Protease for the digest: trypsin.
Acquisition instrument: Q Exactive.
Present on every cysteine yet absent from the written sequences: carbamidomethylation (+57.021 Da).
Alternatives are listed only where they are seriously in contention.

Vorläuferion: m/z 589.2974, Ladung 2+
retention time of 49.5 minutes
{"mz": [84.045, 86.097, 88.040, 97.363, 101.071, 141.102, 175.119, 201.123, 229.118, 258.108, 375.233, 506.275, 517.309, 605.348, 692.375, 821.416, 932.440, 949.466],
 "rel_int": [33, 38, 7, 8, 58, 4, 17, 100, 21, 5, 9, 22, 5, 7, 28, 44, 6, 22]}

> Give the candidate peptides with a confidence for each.
DLQESVMSIR
Certainty: 0.99
Not ruled out: -

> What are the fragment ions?
84.045: imm(E-H2O) | 86.097: imm(L/I) | 88.040: a_1 | 101.071: imm(Q) | 175.119: y_1 | 201.123: a_2 | 229.118: b_2 | 258.108: int. QE | 375.233: y_3 | 506.275: y_4 | 605.348: y_5 | 692.375: y_6 | 821.416: y_7 | 932.440: y_8-NH3 | 949.466: y_8

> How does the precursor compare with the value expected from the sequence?
Calculated m/z 589.2977 implies an error of -0.5 ppm.

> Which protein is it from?
Chemotaxis protein CheA (cheA, P07363), residues 316 to 325.